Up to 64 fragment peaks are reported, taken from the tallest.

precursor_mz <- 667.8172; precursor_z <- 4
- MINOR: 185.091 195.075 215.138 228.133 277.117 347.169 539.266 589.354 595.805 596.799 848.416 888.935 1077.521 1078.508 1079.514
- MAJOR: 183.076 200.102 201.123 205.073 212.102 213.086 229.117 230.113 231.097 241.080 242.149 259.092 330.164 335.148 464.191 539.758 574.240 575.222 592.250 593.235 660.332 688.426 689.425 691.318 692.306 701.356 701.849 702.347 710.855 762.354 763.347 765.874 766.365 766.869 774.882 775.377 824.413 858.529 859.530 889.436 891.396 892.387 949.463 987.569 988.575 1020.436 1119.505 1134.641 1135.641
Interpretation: KKM[+15.9949]ESDLTQLQTEVEEAVQEC[+57.0215]R isolated at M+1
Probability correct: 45%
Other possibilities: KKM[+15.9949]ESDLTQLQ[+0.9840]TEVEEAVQEC[+57.0215]R (prob. 35%); KKM[+15.9949]ESDLTQ[+0.9840]LQTEVEEAVQEC[+57.0215]R (prob. 5%)
Source protein: Myosin-6 (Myh6, Q02566)
Organism: Mus musculus
Peak identities (first sequence):
| m/z | ion |
|---|---|
| 201.123 | int(DL-28) |
| 212.102 | int(TQ-18) |
| 213.086 | int(TE-18) |
| 215.138 | int(LT) |
| 228.133 | int(VQ) |
| 229.117 | int(DL) |
| 230.113 | int(TQ) |
| 231.097 | int(TE) |
| 241.080 | int(EE-18) |
| 242.149 | int(QL) |
| 259.092 | int(EE) |
| 330.164 | int(DLT) |
| 335.148 | y2 |
| 464.191 | y3 |
| 539.266 | b9^2 |
| 574.240 | y4-18 |
| 575.222 | y4-17 |
| 592.250 | y4 |
| 595.805 | b10^2 |
| 691.318 | y5 |
| 701.356 | b12-18^2 |
| 701.849 | b12-17^2 |
| 702.347 | b12-17^2 iso1 |
| 762.354 | y6 |
| 765.874 | b13-18^2 |
| 766.365 | b13-17^2 |
| 766.869 | b13-17^2 iso1 |
| 774.882 | b13^2 |
| 824.413 | b14^2 |
| 848.416 | b7 |
| 888.935 | b15^2 |
| 889.436 | b15^2 iso1 |
| 891.396 | y7 |
| 949.463 | b8 |
| 1020.436 | y8 |
| 1077.521 | b9 |
| 1119.505 | y9 |

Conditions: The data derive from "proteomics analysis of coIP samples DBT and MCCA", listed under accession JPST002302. Sample organism: Mus musculus. Experimental condition: genotype: wild type; treatment: anti-MCCA antibody pull-down. The protein sample was treated with trypsin for digestion. The mass spectrometer used was Q Exactive, with HCD as the fragmentation method.